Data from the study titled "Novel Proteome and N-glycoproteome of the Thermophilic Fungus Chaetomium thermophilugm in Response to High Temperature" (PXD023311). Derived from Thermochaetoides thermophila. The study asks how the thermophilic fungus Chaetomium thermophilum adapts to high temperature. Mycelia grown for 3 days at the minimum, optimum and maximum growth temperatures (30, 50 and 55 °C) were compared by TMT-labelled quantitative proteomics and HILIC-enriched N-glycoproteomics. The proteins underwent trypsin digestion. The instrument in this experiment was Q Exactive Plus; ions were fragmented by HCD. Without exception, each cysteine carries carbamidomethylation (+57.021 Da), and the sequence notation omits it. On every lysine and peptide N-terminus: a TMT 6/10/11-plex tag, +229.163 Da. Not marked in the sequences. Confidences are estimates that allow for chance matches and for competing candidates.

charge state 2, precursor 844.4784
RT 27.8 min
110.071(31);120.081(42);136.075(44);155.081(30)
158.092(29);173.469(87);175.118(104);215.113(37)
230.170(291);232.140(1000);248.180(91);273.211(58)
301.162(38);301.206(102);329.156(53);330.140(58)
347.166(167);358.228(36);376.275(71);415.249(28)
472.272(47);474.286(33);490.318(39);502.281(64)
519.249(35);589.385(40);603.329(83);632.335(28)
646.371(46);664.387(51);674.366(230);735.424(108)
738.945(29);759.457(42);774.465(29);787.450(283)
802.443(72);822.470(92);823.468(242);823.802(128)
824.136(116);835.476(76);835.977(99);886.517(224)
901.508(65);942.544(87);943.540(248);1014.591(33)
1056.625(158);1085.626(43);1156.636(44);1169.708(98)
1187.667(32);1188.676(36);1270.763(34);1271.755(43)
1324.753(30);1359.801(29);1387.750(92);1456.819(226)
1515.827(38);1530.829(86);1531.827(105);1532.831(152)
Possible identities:
1) AGGSTAIVGLLTAN[+0.9840]GR | 0.99
PTMs: deamidation on N14 | Theoretical neutral mass: 1686.9467 Da | Mass error: -2.7 ppm | Backbone bonds with an ion: 15 of 15 | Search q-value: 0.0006 | Protein match: Protein phosphatase (CTHT_0060920, G0SF61) | Position in protein: 203-218 | Taxon: Chaetomium thermophilum | Order not fixed by the main ion series: none
Fragment matches:
110.071(31) [unassigned];120.081(42) [unassigned];136.075(44) [unassigned];155.081(30) [unassigned]
158.092(29) [y1-NH3];173.469(87) [unassigned];175.118(104) [y1];215.113(37) [y2-NH3]
230.170(291) [tag ion];232.140(1000) [y2];248.180(91) [unassigned];273.211(58) [a1]
301.162(38) [unassigned];301.206(102) [b1];329.156(53) [y3-H2O];330.140(58) [y3-NH3]
347.166(167) [y3];358.228(36) [b2];376.275(71) [unassigned];415.249(28) [b3]
472.272(47) [unassigned];474.286(33) [a4];490.318(39) [unassigned];502.281(64) [b4]
519.249(35) [y5];589.385(40) [unassigned];603.329(83) [b5];632.335(28) [y6]
646.371(46) [a6];664.387(51) [unassigned];674.366(230) [b6];735.424(108) [unassigned]
738.945(29) [unassigned];759.457(42) [a7];774.465(29) [unassigned];787.450(283) [b7]
802.443(72) [y8];822.470(92) [unassigned];823.468(242) [unassigned];823.802(128) [unassigned]
824.136(116) [unassigned];835.476(76) [p-H2O^2+];835.977(99) [p-H2O^2+ M+1];886.517(224) [b8]
901.508(65) [y9];942.544(87) [unassigned];943.540(248) [b9];1014.591(33) [y10]
1056.625(158) [b10];1085.626(43) [y11];1156.636(44) [unassigned];1169.708(98) [b11]
1187.667(32) [unassigned];1188.676(36) [unassigned];1270.763(34) [b12];1271.755(43) [unassigned]
1324.753(30) [unassigned];1359.801(29) [unassigned];1387.750(92) [y15];1456.819(226) [b14]
1515.827(38) [unassigned];1530.829(86) [unassigned];1531.827(105) [unassigned];1532.831(152) [unassigned]